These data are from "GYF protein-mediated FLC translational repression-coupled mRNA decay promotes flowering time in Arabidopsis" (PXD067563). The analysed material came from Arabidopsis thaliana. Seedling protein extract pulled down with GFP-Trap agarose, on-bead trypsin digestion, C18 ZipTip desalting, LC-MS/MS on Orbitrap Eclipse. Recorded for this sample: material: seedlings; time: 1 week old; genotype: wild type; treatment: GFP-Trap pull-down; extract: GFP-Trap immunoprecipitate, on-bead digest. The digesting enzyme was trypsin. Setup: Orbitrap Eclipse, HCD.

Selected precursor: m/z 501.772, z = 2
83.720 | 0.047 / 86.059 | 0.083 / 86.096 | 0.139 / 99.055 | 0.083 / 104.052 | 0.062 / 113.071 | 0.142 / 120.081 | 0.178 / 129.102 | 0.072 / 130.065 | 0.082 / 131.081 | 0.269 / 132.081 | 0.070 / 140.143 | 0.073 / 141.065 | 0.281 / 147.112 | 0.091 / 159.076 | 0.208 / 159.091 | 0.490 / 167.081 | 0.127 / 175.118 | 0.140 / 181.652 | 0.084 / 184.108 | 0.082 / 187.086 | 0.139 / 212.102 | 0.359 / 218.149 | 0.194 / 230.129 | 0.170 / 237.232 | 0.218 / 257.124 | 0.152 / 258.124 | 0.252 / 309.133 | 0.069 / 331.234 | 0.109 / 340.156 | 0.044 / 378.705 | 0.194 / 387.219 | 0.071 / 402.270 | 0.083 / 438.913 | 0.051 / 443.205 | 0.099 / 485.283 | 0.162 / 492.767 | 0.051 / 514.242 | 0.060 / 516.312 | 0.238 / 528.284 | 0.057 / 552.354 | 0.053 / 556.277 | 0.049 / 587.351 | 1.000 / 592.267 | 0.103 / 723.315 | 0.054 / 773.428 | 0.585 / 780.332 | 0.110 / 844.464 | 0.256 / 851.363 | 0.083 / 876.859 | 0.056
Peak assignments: 147.11 y1, 218.15 y2, 331.23 y3, 402.27 y4, 516.31 y5, 587.35 y6, 773.43 y7, 387.22 y7^2, 844.46 y8, 159.08 b2, 129.10 y1-H2O, 378.71 y7-NH3^2, 141.07 b2-H2O, 212.10 b3-H2O, 131.08 a2, 492.77 prec-H2O^2, 230.13 internal AW-CO, 257.12 internal ANA, 258.12 internal AW, 443.21 internal AWAN, 86.10 L/I immonium, 159.09 W immonium
Top hit: GTAWANAIAK, 99%
Theoretical neutral mass: 1001.5294 Da
Matched intensity: 68%
Backbone bonds with an ion: 8 of 9
Observed mass: 1001.529 Da
Residues whose order the peaks leave open: G1-T2